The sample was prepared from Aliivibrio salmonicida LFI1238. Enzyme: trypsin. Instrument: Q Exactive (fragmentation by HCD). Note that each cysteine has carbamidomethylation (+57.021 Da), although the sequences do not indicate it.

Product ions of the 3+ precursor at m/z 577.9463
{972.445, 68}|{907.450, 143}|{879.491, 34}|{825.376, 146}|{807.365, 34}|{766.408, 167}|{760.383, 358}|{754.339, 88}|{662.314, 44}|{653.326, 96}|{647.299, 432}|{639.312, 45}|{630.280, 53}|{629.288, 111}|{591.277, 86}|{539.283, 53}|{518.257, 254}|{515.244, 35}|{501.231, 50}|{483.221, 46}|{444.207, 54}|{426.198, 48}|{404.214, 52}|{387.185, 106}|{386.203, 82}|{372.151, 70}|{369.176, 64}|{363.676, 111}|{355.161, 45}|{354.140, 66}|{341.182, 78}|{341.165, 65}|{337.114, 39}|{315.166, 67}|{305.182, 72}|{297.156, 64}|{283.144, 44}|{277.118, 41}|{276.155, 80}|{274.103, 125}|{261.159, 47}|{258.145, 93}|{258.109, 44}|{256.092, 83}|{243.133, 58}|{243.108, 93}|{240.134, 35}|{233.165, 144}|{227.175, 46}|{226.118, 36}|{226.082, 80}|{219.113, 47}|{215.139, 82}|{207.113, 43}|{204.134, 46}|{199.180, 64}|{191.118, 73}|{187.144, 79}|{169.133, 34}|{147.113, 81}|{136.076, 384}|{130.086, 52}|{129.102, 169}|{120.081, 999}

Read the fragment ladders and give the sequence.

Precursor: m/z 577.9463; charge: 3+; neutral mass: 1730.817 Da.

Reading from the C-terminal end, the y series starts at water plus a proton (19.018):
y1 147.113: +128.095 = K
y2 276.155: +129.042 = E
y3 404.214: +128.059 = Q
y4 518.257: +114.043 = N
y5 647.299: +129.042 = E
y6 760.383: +113.084 = L/I
y7 907.450: +147.067 = F
Gap between the last y ion and the whole peptide (MH+): 824.37 = a gap, left open

With a proton (1.007) as the starting point, the b ladder from the N-terminus reads:
b ion 315.166: +314.159 = maybe K + W; order not shown
b ion 444.207: +129.041 = E
b ion 591.277: +147.070 = F
b ion 754.339: +163.062 = Y
b ion 825.376: +71.037 = A
b ion 972.445: +147.069 = F

Combined: <314.159>EFYAFLENQEK. These steps give only the mass of each gap. I and L are not distinguished.

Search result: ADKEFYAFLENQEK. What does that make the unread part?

- ADK: calculated 314.159, observed 314.159
The whole peptide comes to 1730.815 Da, against 1730.817 measured.

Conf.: 0.99
Marked peaks: 120.081: immonium F; 129.102: y1-H2O; 130.086: y1-NH3; 136.076: immonium Y; 147.113: y1; 191.118: internal AF-CO; 215.139: internal LE-CO; 219.113: internal AF; 233.165: internal FL-CO; 243.108: internal NQ; 243.133: internal LE; 258.109: internal QE; 258.145: y2-H2O; 261.159: internal FL; 276.155: y2; 277.118: internal EF; 297.156: b3-H2O; 315.166: b3; 354.140: internal ENQ-H2O; 372.151: internal ENQ; 386.203: y3-H2O; 387.185: y3-NH3; 404.214: y3; 426.198: b4-H2O; 444.207: b4; 501.231: y4-NH3; 518.257: y4; 591.277: b5; 629.288: y5-H2O; 647.299: y5; 754.339: b6; 760.383: y6; 807.365: b7-H2O; 825.376: b7; 907.450: y7; 972.445: b8
Likely co-fragmented peptide: GDTILNSFTGK/2 at m/z 576.80, with 204.134: y2; 274.103: b3; 305.182: y3; 539.283: y5; 653.326: y6; 766.408: y7; 879.491: y8